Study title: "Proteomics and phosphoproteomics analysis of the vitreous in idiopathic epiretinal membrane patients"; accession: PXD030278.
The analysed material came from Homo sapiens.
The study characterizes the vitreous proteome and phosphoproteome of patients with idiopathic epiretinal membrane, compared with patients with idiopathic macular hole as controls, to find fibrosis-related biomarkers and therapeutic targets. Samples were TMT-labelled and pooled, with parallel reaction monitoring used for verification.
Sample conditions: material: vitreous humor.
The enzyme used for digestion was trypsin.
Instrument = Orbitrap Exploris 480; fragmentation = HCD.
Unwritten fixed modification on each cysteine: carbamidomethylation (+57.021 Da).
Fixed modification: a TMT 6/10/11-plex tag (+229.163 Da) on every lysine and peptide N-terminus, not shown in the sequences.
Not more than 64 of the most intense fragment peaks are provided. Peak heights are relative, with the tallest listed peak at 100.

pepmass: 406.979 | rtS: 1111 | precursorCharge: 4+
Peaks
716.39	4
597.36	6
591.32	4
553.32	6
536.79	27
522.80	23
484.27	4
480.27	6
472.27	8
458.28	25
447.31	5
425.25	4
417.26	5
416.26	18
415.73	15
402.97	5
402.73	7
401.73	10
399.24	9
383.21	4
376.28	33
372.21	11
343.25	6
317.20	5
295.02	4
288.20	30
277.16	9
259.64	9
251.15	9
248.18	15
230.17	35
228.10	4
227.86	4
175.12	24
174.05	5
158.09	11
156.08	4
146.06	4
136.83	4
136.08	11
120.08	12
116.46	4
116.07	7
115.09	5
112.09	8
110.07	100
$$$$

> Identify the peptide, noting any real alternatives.
DRLESLEHQLR (secure)

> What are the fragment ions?
175.12 y1, 288.20 y2, 416.26 y3, 553.32 y4, 277.16 y4 2+, 251.15 b2 2+, 372.21 b4 2+, 415.73 b5 2+, 472.27 b6 2+, 536.79 b7 2+, 484.27 b10 3+, 158.09 y1-NH3, 399.24 y3-NH3, 597.36 b3-NH3, 317.20 a1, 402.73 p-NH3 4+, 110.07 imm. H, 112.09 imm. R-NH3, 230.17 tag ion

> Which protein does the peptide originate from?
Neuronal pentraxin-2 (NPTX2, P47972), residues 136 to 146.

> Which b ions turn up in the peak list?
b2, b4, b5, b6, b7 and b10.